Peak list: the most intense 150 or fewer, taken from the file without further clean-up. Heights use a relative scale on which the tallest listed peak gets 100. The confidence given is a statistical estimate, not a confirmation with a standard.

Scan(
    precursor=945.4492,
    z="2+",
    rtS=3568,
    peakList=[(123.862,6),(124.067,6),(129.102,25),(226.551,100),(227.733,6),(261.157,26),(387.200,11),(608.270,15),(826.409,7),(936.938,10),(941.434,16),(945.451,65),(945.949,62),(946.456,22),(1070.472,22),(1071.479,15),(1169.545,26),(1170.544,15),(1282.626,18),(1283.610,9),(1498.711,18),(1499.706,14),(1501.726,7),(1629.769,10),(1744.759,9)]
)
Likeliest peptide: (ac)-TSRPLNDDEVLSEMNK - 0.99
Monoisotopic mass: 1888.8837 Da; Error: +0.1 ppm; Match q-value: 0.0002; Source protein: ATPase V1/A1 complex subunit E (FOMPIDRAFT_132605, S8FIK9); Observed mass: 1888.884 Da
Fragment matches: 945.451 [precursor++], 945.949 [precursor++ isotope], 1169.545 [b10], 261.157 [y2], 129.102 [y1-H2O], 1070.472 [b9], 946.456 [precursor++ 2nd isotope], 1498.711 [b13], 1282.626 [b11], 941.434 [b8], 1170.544 [b10 isotope], 608.270 [y5], 1071.479 [b9 isotope], 1499.706 [b13 isotope], 387.200 [b3], 1629.769 [b14], 936.938 [precursor-NH3++], 826.409 [b7]

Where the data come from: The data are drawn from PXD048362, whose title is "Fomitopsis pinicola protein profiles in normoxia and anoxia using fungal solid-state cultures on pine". The sample is from Fomitopsis pinicola. The enzyme used for digestion was trypsin. Tandem mass spectra were obtained on Orbitrap Exploris 480.